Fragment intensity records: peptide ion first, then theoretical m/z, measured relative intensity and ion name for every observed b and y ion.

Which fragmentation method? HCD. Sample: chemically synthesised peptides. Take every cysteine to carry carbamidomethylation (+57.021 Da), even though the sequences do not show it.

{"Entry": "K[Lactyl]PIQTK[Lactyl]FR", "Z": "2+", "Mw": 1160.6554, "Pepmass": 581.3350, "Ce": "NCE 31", "mz": [175.119, 298.176, 322.187, 376.208, 411.260, 432.751, 481.277, 522.303, 539.319, 623.351, 640.366, 751.410, 840.483, 864.494, 961.547, 987.551], "intensity": [51, 30, 7, 2, 70, 6, 77, 20, 9, 50, 3, 100, 1, 69, 98, 1], "annotation": ["y1", "b2", "y2", "y5++", "b3", "y6++", "y7++", "y3", "b4", "y4", "b5", "y5", "b6", "y6", "y7", "b7"]}

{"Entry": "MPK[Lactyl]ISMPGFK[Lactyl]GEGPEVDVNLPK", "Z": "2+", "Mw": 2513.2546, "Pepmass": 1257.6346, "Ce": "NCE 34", "mz": [147.113, 244.166, 357.250, 429.217, 542.301, 570.361, 629.333, 685.388, 760.373, 1067.573, 1253.637, 1754.896], "intensity": [11, 38, 8, 100, 20, 12, 26, 12, 9, 15, 26, 16], "annotation": ["y1", "y2", "y3", "b3", "b4", "y5", "b5", "y6", "b6", "y10", "y12", "y16"]}

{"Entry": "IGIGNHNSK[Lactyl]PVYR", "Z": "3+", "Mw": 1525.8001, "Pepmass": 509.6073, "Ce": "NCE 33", "mz": [171.113, 175.119, 267.655, 284.197, 338.182, 437.251, 468.251, 534.303, 536.780, 592.320, 593.802, 622.313, 678.855, 706.363, 707.365, 734.420, 793.395, 821.452, 935.495, 993.511, 1072.553, 1243.618], "intensity": [19, 18, 7, 1, 11, 6, 1, 100, 29, 1, 8, 31, 19, 3, 84, 13, 8, 36, 56, 2, 13, 6], "annotation": ["b2", "y1", "y4++", "b3", "y2", "y3", "y7++", "y4", "y8++", "b6", "y9++", "y10++", "y11++", "b7", "y12++", "y5", "b8", "y6", "y7", "b9", "y8", "y10"]}